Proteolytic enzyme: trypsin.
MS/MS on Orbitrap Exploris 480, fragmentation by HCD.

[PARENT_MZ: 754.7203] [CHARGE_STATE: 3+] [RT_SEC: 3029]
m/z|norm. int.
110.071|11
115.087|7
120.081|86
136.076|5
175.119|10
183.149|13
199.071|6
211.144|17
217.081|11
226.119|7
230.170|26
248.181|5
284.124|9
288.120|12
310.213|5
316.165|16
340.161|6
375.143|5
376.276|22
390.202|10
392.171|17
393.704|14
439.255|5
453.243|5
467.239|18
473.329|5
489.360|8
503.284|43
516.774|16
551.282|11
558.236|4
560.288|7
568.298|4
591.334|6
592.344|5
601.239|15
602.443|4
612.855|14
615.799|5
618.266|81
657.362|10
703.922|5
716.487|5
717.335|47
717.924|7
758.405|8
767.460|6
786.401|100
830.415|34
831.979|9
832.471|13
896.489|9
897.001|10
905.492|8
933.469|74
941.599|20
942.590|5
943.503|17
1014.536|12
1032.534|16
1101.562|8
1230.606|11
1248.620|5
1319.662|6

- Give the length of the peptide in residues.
  Residue count: 18.

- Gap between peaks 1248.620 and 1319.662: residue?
  Subtraction gives 71.042, which matches the residue mass of alanine (A) (71.037).

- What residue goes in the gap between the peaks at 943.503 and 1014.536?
  A residue mass of 71.037, that of alanine (A), matches the observed gap of 71.033.

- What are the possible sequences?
  (tmt)-C(cam)LPGEFVSEALLVPEGC(cam)R
Match probability: 0.99
Alternatives: none

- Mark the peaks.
  175.119 y1, 392.171 y3, 618.266 y5, 717.335 y6, 830.415 y7, 943.503 y8, 1014.536 y9, 1230.606 y11, 390.202 b1, 503.284 b2, 657.362 b4, 786.401 b5, 933.469 b6, 1032.534 b7, 1248.620 b9, 1319.662 b10, 375.143 y3-NH3, 601.239 y5-NH3, 1101.562 b8-H2O, 758.405 a5, 183.149 LP-CO internal, 199.071 SE-H2O internal, 211.144 LP internal, 217.081 SE internal, 284.124 PGE internal, 288.120 SEA internal, 310.213 LVP internal, 439.255 LVPE internal, 120.081 Imm-F, 230.170 intact tag

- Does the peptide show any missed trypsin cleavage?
  The peptide contains none.

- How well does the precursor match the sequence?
  The error is +0.2 ppm relative to the theoretical m/z of 754.7202.

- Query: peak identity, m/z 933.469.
  m/z 933.469 represents b6, namely the first 6 residues (CLPGEF), charge 1+.

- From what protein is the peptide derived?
  Amyloid beta precursor like protein 1 (APLP1, P51693), residues 140 to 157.